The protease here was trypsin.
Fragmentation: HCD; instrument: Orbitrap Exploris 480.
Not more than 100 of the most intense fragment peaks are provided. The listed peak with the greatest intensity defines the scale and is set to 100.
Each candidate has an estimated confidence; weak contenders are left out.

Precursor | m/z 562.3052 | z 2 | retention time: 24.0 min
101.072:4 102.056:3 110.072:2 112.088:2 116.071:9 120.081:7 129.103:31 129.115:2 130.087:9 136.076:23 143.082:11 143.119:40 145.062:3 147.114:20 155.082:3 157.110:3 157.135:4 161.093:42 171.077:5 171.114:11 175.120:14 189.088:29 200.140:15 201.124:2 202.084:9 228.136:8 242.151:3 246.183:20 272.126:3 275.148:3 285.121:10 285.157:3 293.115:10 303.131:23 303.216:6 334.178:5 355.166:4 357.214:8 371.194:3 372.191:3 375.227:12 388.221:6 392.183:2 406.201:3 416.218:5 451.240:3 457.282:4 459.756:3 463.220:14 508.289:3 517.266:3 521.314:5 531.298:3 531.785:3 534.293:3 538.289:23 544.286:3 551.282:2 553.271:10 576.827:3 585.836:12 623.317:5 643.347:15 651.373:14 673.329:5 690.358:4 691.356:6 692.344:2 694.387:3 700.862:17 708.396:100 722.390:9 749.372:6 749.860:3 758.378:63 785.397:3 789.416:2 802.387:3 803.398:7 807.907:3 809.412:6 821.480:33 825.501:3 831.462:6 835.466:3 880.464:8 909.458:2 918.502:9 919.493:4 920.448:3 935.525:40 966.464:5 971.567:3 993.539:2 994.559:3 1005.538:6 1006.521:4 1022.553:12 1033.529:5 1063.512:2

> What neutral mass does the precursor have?
1122.596 Da, found by subtracting 1.00728 from the m/z and multiplying the difference by 2.

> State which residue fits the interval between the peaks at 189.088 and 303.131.
The separation is 114.043, consistent with asparagine (N) at residue mass 114.043.

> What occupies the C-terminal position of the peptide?
K, lysine.

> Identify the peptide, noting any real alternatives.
{"TSNLGLYEVK": 0.99}

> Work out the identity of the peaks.
102.056 (imm(E)) | 129.103 (y1-H2O) | 130.087 (y1-NH3) | 136.076 (imm(Y)) | 143.119 (internal LG-CO) | 147.114 (y1) | 161.093 (a2) | 171.077 (b2-H2O) | 171.114 (internal LG) | 189.088 (b2) | 200.140 (internal NL-CO) | 202.084 (internal SN) | 228.136 (internal NL) | 246.183 (y2) | 285.121 (b3-H2O) | 285.157 (internal NLG) | 293.115 (internal YE) | 303.131 (b3) | 334.178 (internal GLY) | 357.214 (y3-H2O) | 372.191 (internal SNLG) | 375.227 (y3) | 388.221 (a4) | 392.183 (internal YEV) | 406.201 (internal LYE) | 416.218 (b4) | 459.756 (y8-NH3++) | 463.220 (internal GLYE) | 538.289 (y4) | 651.373 (y5) | 708.396 (y6) | 821.480 (y7) | 918.502 (y8-NH3) | 935.525 (y8) | 1005.538 (y9-NH3) | 1022.553 (y9)
Another precursor seems to contribute: STTIVDVYAR (2+), giving 175.120 (y1) | 508.289 (y4) | 623.317 (y5) | 722.390 (y6) | 835.466 (y7)